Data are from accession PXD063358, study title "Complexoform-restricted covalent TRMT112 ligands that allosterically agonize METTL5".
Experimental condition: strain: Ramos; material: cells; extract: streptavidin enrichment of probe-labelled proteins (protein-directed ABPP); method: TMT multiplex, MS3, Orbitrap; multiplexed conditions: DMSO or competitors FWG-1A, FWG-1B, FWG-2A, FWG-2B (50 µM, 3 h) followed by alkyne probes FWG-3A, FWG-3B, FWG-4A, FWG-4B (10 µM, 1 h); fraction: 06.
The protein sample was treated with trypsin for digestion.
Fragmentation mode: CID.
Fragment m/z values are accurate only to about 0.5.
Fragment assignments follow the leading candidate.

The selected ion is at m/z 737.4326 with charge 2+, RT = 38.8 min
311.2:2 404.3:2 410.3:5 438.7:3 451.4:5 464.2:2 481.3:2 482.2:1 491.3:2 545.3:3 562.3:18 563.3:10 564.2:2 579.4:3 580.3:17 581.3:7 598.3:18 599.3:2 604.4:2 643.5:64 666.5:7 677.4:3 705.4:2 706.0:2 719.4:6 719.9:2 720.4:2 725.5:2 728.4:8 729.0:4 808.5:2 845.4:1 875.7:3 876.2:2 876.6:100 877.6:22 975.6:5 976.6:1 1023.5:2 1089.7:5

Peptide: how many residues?
The peptide has 11 residues.

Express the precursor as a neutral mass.
Neutral mass = 2 × (m/z − 1.00728) = 1472.851 Da.

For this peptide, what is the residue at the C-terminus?
K, lysine.

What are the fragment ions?
451.4  y(1) +K(+304.21)
579.4  y(2) +Q
666.5  y(3) +S
876.6  y(5) +PI
438.7  y(5)++
975.6  y(6) +V
1089.7  y(7) +N
545.3  y(7)++
643.5  y(9)++ +PV
598.3  b(6)
808.5  b(8) +PI
1023.5  b(10) +SQ
562.3  y(2)-NH3
580.3  b(6)-H2O
677.4  b(7)-H2O
728.4  p-H2O++
599.3  b(6) M+1
877.6  y(5) M+1
976.6  y(6) M+1

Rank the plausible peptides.
#1 STPVNVPISQK(+304.21) | 99%

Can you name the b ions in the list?
b6, b8 and b10.

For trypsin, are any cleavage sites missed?
Zero missed sites.

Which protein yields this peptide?
Programmed cell death 6-interacting protein (PDCD6IP, Q8WUM4), residues 340 to 350.

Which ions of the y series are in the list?
y1, y2, y3, y5, y6, y7 and y9.